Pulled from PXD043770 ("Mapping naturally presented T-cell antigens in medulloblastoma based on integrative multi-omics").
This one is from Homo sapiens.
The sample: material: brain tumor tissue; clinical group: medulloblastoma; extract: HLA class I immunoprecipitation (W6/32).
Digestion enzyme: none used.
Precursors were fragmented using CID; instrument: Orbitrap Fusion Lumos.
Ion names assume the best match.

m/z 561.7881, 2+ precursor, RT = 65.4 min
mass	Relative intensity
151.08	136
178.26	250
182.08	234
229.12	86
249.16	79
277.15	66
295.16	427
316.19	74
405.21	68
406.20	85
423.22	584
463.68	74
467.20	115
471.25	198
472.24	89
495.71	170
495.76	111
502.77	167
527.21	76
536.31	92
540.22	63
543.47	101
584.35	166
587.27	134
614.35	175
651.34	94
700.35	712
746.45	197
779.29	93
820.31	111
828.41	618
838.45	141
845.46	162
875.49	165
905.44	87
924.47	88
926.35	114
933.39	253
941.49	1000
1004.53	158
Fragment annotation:
- 182.08: y1
- 295.16: y2
- 423.22: y3
- 536.31: y4
- 651.34: y5
- 472.24: b4
- 587.27: b5
- 700.35: b6
- 828.41: b7
- 941.49: b8
- 405.21: y3-H2O
- 406.20: y3-NH3
- 924.47: b8-NH3
- 316.19: a3
- 229.12: internal DL
Best match: LTEQDLQLY (0.99)
Elemental formula: C50H79N11O18 | Precursor mass error: +1.1 ppm | Matched intensity: 56% | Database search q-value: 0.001 | Protein match: Tyrosine-protein kinase JAK2 (JAK2, O60674) | Residues: 309-317 | Organism: Homo sapiens | Measured neutral mass: 1121.562 Da
Probably co-isolated: YLKDLIEEV (2+, m/z 561.31): b2 277.15, b6 746.45, y7 845.46, b7 875.49, b8 1004.53